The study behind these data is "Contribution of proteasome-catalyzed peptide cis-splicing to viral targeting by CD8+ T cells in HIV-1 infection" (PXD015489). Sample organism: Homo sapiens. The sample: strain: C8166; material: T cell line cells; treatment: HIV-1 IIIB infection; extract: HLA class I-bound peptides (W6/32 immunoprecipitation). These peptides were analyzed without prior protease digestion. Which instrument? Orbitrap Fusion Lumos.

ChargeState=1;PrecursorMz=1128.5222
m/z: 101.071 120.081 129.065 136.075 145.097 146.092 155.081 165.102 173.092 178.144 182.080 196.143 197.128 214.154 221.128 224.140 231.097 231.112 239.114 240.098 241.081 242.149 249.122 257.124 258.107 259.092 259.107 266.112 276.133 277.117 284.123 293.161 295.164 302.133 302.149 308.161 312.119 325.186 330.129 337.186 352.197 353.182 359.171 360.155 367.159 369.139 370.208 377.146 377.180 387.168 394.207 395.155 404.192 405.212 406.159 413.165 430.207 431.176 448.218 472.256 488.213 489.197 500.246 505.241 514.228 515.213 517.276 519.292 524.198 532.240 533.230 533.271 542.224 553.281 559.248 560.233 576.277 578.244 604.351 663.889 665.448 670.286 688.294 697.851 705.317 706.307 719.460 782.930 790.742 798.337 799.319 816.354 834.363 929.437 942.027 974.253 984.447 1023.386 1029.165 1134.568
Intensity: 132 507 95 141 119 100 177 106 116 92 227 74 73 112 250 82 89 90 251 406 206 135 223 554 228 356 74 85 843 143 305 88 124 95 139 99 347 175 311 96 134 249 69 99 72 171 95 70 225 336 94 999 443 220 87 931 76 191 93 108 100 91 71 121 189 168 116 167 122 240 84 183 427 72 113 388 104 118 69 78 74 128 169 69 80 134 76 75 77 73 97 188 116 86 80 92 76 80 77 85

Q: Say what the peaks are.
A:
182.08  y1 +Y
295.16  y2 +I
259.09  b2 +EE
330.13  b3 +A
431.18  b4 +T
578.24  b5 +F
706.31  b6 +Q
834.36  b7 +Q
405.21  y3-H2O
533.27  y4-H2O
413.17  b4-H2O
560.23  b5-H2O
688.29  b6-H2O
816.35  b7-H2O
929.44  b8-H2O
231.10  a2
302.13  a3
359.17  internal-TFQ-H2O
370.21  internal-QQI
377.18  internal-TFQ
404.19  internal-FQQ
448.22  internal-ATFQ
505.24  internal-TFQQ
517.28  internal-FQQI
101.07  imm(Q)
120.08  imm(F)
136.08  imm(Y)

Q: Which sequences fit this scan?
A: EEATFQQIY - near certain